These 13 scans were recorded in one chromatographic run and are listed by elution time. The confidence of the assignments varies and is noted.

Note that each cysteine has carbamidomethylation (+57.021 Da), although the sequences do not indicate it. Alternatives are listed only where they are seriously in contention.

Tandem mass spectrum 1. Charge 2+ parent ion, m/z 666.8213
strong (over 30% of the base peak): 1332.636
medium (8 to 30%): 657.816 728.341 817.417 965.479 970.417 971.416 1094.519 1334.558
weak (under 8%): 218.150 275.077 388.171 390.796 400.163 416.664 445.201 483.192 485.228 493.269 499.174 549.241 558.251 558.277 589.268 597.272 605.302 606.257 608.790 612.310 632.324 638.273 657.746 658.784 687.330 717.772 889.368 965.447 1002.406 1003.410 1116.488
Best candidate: HTEFGRCNLAK
Probability correct: 90%
Other candidates: nothing close
Mass error: -9.3 ppm | Matched intensity: 46% | Bond coverage: 3 of 10
Explained peaks: y2 at 218.150; b9-18(2+) at 549.241; b9(2+) at 558.251; y5 at 605.302; prec-18(2+) at 657.816; b6 at 728.341; b8 at 1002.406; prec at 1332.636

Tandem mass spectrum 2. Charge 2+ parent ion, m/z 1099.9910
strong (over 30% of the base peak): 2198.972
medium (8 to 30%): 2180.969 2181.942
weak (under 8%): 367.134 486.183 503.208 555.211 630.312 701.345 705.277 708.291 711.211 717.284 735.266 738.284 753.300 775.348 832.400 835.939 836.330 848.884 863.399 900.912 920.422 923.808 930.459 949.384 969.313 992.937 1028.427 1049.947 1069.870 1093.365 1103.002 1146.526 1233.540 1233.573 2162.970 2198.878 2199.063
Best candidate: EASNTSYNVSSEVSNGNSPQK
Probability correct: 90%
Other candidates: nothing close
Mass error: -2.2 ppm | Matched intensity: 61% | Bond coverage: 6 of 20
Explained peaks: b5-17 at 486.183; b5 at 503.208; y6 at 630.312; b7 at 753.300; y16(2+) at 848.884; y9 at 930.459; b9-17 at 949.384; y11 at 1146.526; y12 at 1233.573; prec at 2198.972

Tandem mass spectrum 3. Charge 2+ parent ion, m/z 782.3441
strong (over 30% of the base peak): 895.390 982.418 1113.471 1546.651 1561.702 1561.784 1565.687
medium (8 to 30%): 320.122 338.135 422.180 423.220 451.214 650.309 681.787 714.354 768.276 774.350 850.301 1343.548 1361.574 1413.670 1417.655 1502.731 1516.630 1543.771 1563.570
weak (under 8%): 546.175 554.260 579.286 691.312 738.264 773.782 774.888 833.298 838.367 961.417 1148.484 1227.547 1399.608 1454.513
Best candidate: SSYLMSGESTVSCR
Probability correct: 90%
Other candidates: nothing close
Mass error: +2.0 ppm | Matched intensity: 34% | Bond coverage: 6 of 13
Explained peaks: b3-18 at 320.122; b3 at 338.135; y3 at 422.180; a4 at 423.220; b4 at 451.214; y6-18 at 691.312; y7 at 838.367; y8 at 895.390; y9 at 982.418; y10 at 1113.471

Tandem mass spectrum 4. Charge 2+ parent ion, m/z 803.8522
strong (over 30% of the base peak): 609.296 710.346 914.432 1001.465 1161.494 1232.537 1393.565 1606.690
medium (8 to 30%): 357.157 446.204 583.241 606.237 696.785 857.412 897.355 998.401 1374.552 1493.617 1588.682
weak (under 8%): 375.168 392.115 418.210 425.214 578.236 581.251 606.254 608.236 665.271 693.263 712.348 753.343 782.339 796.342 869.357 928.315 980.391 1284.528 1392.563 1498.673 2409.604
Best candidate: LTCACSGFTPSSYR
Probability correct: 99%
Other candidates: nothing close
Mass error: -1.1 ppm | Matched intensity: 82% | Bond coverage: 10 of 13 | Source protein: Ig-like domain-containing protein (A0A9R1SHS0)
Explained peaks: b3-18 at 357.157; b3 at 375.168; a4 at 418.210; y3 at 425.214; b4 at 446.204; y10(2+) at 581.251; b5 at 606.237; y5 at 609.296; a6 at 665.271; b6 at 693.263; y12(2+) at 696.785; y6 at 710.346; y7 at 857.412; a8 at 869.357; b8 at 897.355; y8 at 914.432; b9-18 at 980.391; b9 at 998.401; y9 at 1001.465; y10 at 1161.494; y11 at 1232.537; y12-18 at 1374.552; y12 at 1392.563; y13 at 1493.617; prec at 1606.690

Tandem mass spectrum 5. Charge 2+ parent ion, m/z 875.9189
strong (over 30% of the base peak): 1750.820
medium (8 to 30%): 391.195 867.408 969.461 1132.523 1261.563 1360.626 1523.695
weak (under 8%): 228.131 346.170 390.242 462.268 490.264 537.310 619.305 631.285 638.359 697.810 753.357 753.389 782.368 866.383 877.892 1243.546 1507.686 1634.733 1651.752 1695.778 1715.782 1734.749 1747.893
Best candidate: VQYVEYTDDTFSKR
Probability correct: 99%
Other candidates: nothing close
Mass error: +1.3 ppm | Matched intensity: 92% | Bond coverage: 10 of 13
Explained peaks: b2 at 228.131; y3 at 390.242; b3 at 391.195; a4 at 462.268; b4 at 490.264; y4 at 537.310; b5 at 619.305; y10(2+) at 631.285; y5 at 638.359; y6 at 753.389; b6 at 782.368; b7-17 at 866.383; prec-17(2+) at 867.408; y8 at 969.461; y9 at 1132.523; y10-18 at 1243.546; y10 at 1261.563; y11 at 1360.626; y12 at 1523.695; y13-17 at 1634.733; y13 at 1651.752; prec at 1750.820

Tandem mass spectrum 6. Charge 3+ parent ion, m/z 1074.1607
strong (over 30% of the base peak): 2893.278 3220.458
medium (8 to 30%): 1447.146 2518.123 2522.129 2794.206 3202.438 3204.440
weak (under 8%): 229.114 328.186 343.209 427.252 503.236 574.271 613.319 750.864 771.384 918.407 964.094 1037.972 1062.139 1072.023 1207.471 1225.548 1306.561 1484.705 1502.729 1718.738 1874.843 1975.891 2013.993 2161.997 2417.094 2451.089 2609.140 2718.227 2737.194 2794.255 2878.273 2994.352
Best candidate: DLVVGESACQSVTRPSEVVECNTEACPAR
Probability correct: 99%
Other candidates: nothing close
Mass error: +0.3 ppm | Matched intensity: 80% | Bond coverage: 20 of 28
Explained peaks: b2 at 229.114; b3 at 328.186; y3 at 343.209; b4 at 427.252; y4 at 503.236; y5 at 574.271; b6 at 613.319; b8 at 771.384; y8 at 918.407; y18(2+) at 1037.972; b20(2+) at 1072.023; y10 at 1207.471; y21(2+) at 1225.548; y11 at 1306.561; y26(2+) at 1447.146; b14-18 at 1484.705; b14 at 1502.729; y15 at 1718.738; y16 at 1874.843; y17 at 1975.891; b19 at 2013.993; y19 at 2161.997; b22 at 2417.094; b23 at 2518.123; b25 at 2718.227; y24 at 2737.194; y25 at 2794.206; b26 at 2878.273; y26 at 2893.278; prec at 3220.458

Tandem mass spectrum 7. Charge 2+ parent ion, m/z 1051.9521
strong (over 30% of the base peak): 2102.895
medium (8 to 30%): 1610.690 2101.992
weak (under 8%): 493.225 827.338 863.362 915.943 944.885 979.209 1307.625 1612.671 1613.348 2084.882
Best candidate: LTYDPFCEHLSYDDAEK
Probability correct: 90%
Other candidates: nothing close
Mass error: -2.0 ppm | Matched intensity: 81% | Bond coverage: 4 of 16
Explained peaks: b4 at 493.225; y7 at 827.338; y14(2+) at 863.362; y15(2+) at 944.885; y13 at 1610.690; prec at 2102.895

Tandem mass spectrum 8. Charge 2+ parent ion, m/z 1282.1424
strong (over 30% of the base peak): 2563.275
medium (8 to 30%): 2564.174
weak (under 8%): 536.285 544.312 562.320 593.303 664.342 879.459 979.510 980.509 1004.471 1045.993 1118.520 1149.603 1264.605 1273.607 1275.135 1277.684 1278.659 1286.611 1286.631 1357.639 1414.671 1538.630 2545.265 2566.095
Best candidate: TFLLSTSQTGLGAPANGPADAGPYTR
Probability correct: 90%
Other candidates: nothing close
Mass error: -0.5 ppm | Matched intensity: 72% | Bond coverage: 10 of 25
Explained peaks: y4 at 536.285; b5-18 at 544.312; b5 at 562.320; y5 at 593.303; y6 at 664.342; b9 at 979.510; y10 at 1004.471; y11 at 1118.520; b11 at 1149.603; prec-17(2+) at 1273.607; b13 at 1277.684; y13 at 1286.611; y14 at 1357.639; y15 at 1414.671; prec at 2563.275

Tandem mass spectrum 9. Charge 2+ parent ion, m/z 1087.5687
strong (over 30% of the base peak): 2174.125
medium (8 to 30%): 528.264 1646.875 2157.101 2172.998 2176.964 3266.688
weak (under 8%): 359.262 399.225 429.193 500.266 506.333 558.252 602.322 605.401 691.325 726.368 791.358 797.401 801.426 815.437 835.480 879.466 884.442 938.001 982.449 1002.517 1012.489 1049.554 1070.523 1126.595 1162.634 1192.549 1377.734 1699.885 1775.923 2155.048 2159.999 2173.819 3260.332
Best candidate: AVEVEPTASQLNTNDVFVLK
Probability correct: 99%
Other candidates: nothing close
Mass error: -1.8 ppm | Matched intensity: 67% | Bond coverage: 12 of 19
Explained peaks: y3 at 359.262; b4 at 399.225; y4 at 506.333; b5 at 528.264; y5 at 605.401; b7 at 726.368; b8 at 797.401; y15-17(2+) at 815.437; y16-18(2+) at 879.466; b9 at 884.442; y17(2+) at 938.001; y18(2+) at 1002.517; b10 at 1012.489; y9 at 1049.554; y10 at 1162.634; y12 at 1377.734; y15 at 1646.875; y16 at 1775.923; prec at 2174.125

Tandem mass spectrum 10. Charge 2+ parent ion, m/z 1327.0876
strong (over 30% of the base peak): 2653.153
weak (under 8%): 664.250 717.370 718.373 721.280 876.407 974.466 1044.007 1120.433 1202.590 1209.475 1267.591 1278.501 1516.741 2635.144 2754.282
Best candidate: ADDGAQYWCAAELDLGAEGPQPYR
Probability correct: 60%
Other candidates: nothing close
Explained peaks: y6 at 717.370; b7 at 721.280; y9 at 974.466; b10-18 at 1120.433; y11 at 1202.590; b11 at 1209.475; prec at 2653.153

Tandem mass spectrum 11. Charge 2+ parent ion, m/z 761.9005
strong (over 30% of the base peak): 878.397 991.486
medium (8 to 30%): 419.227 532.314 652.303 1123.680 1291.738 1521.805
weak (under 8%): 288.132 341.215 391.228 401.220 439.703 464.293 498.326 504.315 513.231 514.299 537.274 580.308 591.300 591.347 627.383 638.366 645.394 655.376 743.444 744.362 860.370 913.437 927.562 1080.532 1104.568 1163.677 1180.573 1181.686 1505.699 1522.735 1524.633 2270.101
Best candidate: AFSLLLPEDNTFR
Probability correct: 90%
Other candidates: nothing close
Mass error: +2.4 ppm | Matched intensity: 60% | Bond coverage: 5 of 12 | Source protein: SRCR domain-containing protein (LOC109109045, A0A8C1NH29)
Explained peaks: b3-18 at 288.132; b4-18 at 401.220; b4 at 419.227; y7(2+) at 439.703; a5 at 504.315; b5-18 at 514.299; b5 at 532.314; y4 at 537.274; b6-18 at 627.383; b6 at 645.394; y5 at 652.303; y7 at 878.397; y8 at 991.486; y9 at 1104.568

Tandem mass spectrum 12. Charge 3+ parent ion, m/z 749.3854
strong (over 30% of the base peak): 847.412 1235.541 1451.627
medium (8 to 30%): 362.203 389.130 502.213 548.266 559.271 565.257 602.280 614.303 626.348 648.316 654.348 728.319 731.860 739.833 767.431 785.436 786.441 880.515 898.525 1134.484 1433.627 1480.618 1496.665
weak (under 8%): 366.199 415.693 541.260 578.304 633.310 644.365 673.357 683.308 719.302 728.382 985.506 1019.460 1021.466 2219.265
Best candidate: EGTASILILLTDGDPTTGETNK
Probability correct: 90%
Other candidates: nothing close
Mass error: +0.8 ppm | Matched intensity: 53% | Bond coverage: 9 of 21
Explained peaks: y3 at 362.203; int. TDGD at 389.130; y8-17(2+) at 415.693; b6-18 at 541.260; y5 at 548.266; b6 at 559.271; b7-18 at 654.348; b8-18 at 767.431; b8 at 785.436; y8 at 847.412; b9-18 at 880.515; b9 at 898.525; y10 at 1019.460; y11 at 1134.484; y12 at 1235.541

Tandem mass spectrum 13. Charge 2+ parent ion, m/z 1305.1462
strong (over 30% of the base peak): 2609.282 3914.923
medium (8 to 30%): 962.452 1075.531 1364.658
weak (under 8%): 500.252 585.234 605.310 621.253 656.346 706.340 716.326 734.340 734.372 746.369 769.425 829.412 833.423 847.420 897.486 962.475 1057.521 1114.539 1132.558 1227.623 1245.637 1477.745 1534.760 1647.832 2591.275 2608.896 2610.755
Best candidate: TDATMTILDIGLPTGFEVEETDLK
Probability correct: 90%
Other candidates: nothing close
Mass error: -2.0 ppm | Matched intensity: 77% | Bond coverage: 10 of 23
Explained peaks: y5 at 605.310; b6 at 621.253; a7 at 706.340; b7-18 at 716.326; b7 at 734.340; b8-18 at 829.412; y7 at 833.423; b8 at 847.420; b9 at 962.452; y8 at 962.475; b10-18 at 1057.521; b10 at 1075.531; b11-18 at 1114.539; b11 at 1132.558; b12-18 at 1227.623; b12 at 1245.637; y12 at 1364.658; y13 at 1477.745; y14 at 1534.760; b16 at 1647.832; prec at 2609.282

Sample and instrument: Protease for the digest: trypsin. Data were collected on timsTOF Pro.